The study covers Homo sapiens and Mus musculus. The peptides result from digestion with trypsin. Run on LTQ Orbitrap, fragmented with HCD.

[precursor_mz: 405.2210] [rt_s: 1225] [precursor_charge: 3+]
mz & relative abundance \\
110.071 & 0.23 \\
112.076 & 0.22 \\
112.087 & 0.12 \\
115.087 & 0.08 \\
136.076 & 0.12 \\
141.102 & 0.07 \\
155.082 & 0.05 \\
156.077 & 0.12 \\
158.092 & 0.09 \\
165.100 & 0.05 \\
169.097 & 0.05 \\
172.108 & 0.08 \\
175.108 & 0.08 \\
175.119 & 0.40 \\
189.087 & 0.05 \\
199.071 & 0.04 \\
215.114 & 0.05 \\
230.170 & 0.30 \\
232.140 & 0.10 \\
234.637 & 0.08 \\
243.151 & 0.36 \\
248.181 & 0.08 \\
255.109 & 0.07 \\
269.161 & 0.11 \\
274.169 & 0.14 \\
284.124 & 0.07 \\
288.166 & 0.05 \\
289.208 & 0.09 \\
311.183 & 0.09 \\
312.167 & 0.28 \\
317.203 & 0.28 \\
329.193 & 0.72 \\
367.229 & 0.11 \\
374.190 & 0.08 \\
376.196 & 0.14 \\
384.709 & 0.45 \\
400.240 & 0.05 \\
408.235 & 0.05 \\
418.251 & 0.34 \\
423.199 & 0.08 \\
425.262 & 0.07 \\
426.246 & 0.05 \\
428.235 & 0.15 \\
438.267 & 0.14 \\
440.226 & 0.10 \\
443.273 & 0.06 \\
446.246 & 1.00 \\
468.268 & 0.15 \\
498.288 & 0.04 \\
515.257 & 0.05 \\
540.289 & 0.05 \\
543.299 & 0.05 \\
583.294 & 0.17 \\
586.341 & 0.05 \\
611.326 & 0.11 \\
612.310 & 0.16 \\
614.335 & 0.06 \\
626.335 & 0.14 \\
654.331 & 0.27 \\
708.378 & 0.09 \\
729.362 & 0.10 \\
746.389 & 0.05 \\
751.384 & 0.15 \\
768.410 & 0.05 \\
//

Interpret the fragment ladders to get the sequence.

The precursor appears at m/z 405.2210 with charge 3+; its neutral mass is 1212.641 Da.

y ions read from the C-terminal end; the starting point is water plus a proton (19.018):
y1 175.119: +156.101 = R
y2 232.140: +57.021 = G
y3 329.193: +97.053 = P
y? 768.410: +439.217 = a gap, not read here
The last y ion falls 445.24 short of MH+, which corresponds to a gap consistent with D + T, or E + S, after taking off the terminal +229.16

Here is the b series, read from the N-terminus and starting from a proton (1.007):
b1 317.203: +316.196 = S with the terminal +229.16
b2 446.246: +129.043 = E
b3 543.299: +97.053 = P
b4 614.335: +71.036 = A
b5 729.362: +115.027 = D

b 729.362 plus y 329.193 differs from the neutral mass plus two protons by 156.10 = R

The match is [TMT6plex]-SEPADRPGR (calculated mass 1212.641 Da).

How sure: confident
Fragment annotation:
112.09,R-NH3 immonium
141.10,internal PA-CO
155.08,internal PG
158.09,y1-NH3
165.10,y3²⁺
169.10,internal PA
175.12,y1
215.11,y2-NH3
230.17,intact tag
232.14,y2
234.64,y4-NH3²⁺
243.15,y4²⁺
284.12,internal PAD
289.21,a1
311.18,y3-H2O
312.17,y3-NH3
317.20,b1
329.19,y3
376.20,y7-NH3²⁺
384.71,y7²⁺
418.25,a2
428.24,b2-H2O
440.23,y8-H2O²⁺
446.25,b2
468.27,y4-NH3
543.30,b3
583.29,y5-NH3
586.34,a4
614.34,b4
654.33,y6-NH3
729.36,b5
751.38,y7-NH3
768.41,y7